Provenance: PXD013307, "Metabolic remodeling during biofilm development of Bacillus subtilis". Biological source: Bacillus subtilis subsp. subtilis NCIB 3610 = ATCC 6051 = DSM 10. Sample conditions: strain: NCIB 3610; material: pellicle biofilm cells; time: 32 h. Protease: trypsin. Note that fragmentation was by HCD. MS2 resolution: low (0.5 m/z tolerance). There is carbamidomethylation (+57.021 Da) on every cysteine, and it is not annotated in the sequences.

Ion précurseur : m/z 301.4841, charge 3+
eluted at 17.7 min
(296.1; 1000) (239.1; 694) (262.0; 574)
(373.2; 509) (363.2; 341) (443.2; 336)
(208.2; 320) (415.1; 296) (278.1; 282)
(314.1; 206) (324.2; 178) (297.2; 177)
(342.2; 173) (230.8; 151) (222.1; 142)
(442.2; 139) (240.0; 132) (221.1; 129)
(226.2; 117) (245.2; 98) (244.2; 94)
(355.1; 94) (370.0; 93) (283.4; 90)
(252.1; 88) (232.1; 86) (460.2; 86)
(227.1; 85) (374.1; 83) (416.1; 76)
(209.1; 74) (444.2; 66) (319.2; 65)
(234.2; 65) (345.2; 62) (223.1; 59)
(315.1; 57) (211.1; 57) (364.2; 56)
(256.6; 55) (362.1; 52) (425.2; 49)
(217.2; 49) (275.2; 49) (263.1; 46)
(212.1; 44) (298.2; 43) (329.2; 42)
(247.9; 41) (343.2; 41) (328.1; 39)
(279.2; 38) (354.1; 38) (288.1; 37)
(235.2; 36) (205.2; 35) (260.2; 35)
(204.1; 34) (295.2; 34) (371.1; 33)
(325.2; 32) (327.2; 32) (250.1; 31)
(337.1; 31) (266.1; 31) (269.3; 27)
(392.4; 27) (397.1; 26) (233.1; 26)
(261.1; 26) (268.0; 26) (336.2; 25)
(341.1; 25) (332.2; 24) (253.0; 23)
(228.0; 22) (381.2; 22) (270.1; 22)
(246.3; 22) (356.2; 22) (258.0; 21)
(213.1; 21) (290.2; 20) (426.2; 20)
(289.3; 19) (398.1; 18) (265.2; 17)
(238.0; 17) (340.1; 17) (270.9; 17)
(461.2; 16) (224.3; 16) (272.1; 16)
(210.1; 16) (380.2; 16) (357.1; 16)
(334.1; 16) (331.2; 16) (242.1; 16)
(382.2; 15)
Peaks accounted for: 262.0 (y2+), 363.2 (y3+), 460.2 (y4+), 230.8 (y4++), 239.1 (b2+), 296.1 (b3+), 443.2 (b4+), 221.1 (b2-H2O+), 278.1 (b3-H2O+), 364.2 (y3+ M+1), 444.2 (b4+ M+1), 461.2 (y4+ M+1)
Top hit: THGFPTDK
Posterior probability: 90%
Competing matches: none in contention
Formula: C40H59N11O13; Error: +1.2 ppm